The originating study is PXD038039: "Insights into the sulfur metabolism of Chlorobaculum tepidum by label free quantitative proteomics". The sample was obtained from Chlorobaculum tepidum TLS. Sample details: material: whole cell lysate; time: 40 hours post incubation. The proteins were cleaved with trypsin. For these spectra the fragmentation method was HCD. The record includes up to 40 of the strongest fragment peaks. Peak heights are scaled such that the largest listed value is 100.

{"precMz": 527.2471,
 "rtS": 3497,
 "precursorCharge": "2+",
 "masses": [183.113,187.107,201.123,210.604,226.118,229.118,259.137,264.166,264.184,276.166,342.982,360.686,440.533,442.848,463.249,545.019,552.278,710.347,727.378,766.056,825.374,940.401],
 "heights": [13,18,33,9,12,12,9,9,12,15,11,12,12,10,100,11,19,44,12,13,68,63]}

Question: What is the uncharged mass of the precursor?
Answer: 1052.480 Da, found by subtracting 1.00728 from the m/z and multiplying the difference by 2.

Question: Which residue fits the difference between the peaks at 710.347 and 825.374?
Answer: A gap of 115.027 fits aspartate (D), residue mass 115.027.

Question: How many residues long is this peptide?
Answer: Number of residues: 9.

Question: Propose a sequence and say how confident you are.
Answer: LDDGTFETR
Certainty: 99%
Next best: n/a

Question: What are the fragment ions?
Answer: 201.123 is a2, 229.118 is b2, 259.137 is y2-NH3, 276.166 is y2, 552.278 is y4, 710.347 is y6, 825.374 is y7, 940.401 is y8